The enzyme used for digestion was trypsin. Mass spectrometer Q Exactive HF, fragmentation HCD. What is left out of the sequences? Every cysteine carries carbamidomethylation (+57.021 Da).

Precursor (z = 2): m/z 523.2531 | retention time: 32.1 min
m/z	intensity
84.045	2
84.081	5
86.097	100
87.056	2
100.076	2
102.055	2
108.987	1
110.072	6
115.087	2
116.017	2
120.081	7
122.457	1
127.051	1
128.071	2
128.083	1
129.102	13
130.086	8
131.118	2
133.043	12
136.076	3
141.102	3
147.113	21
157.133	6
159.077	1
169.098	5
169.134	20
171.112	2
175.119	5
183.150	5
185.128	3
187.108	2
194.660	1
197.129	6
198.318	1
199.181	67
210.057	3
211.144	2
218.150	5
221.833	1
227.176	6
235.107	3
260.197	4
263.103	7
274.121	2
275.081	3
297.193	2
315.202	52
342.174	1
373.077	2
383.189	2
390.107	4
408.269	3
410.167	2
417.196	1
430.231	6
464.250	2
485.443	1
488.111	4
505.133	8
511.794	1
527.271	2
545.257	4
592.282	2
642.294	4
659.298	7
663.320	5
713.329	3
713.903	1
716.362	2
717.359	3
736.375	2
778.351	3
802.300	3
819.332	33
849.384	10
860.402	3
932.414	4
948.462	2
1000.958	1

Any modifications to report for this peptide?
No reportable modification.

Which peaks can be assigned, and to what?
imm L/I	86.097
a2	199.181
y3	315.202
y7	819.332
y1	147.113
y1-H2O	129.102
imm C(cam)	133.043
CNDD internal	505.133
y1-NH3	130.086
y6	659.298
b2	227.176
y4	430.231
imm K-NH3	84.081
PA internal	169.098
y2	218.150
CND internal	390.107
y8	932.414
y5	545.257
PA-CO internal	141.102
CN internal	275.081
y7-NH3	802.300
y3-H2O	297.193
imm N	87.056
IC internal	274.121
y7 2+	410.167

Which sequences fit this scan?
LICNDDPAK
ID confidence: 0.99

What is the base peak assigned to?
The m/z 86.097 peak is imm L/I, meaning the immonium ion of leucine or isoleucine.

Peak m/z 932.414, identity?
The ion y8 accounts for m/z 932.414: the last 8 residues (ICNDDPAK), charge 1+.

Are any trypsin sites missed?
No site was missed.

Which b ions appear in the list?
b2.